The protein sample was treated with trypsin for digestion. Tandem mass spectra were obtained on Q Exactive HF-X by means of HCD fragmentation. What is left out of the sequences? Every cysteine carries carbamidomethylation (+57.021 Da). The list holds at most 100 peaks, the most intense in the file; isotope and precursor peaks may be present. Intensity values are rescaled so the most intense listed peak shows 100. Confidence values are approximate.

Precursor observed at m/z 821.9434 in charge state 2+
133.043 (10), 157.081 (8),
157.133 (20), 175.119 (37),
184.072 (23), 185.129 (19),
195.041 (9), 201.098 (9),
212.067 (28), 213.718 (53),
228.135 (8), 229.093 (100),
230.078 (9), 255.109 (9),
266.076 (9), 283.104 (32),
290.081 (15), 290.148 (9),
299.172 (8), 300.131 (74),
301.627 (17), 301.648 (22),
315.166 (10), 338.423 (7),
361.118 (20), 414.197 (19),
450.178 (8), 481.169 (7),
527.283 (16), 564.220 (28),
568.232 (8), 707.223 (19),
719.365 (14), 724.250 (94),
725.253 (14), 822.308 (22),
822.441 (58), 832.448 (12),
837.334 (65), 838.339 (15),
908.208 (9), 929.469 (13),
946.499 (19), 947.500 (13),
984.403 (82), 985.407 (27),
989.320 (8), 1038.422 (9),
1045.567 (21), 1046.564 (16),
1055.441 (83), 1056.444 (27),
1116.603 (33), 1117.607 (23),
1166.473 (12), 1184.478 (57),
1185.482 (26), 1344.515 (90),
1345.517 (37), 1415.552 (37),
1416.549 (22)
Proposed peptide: AIDNLAVNLSNENKK
Reliability: 0.90
PTMs: none
Calculated monoisotopic mass: 1641.8686 Da
Explained intensity: 15%
Backbone bonds with an ion: 7 of 14
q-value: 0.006
Order taken from the database: A1-I2, D3-N4, S10-K15
Peak labels: a2 157.133, b2 185.129, b4 414.197, b5 527.283, y6 719.365, y7 832.448, y8-NH3 929.469, y8 946.499, y8 isotope 947.500, y9 1045.567, y9 isotope 1046.564, y10 1116.603, y10 isotope 1117.607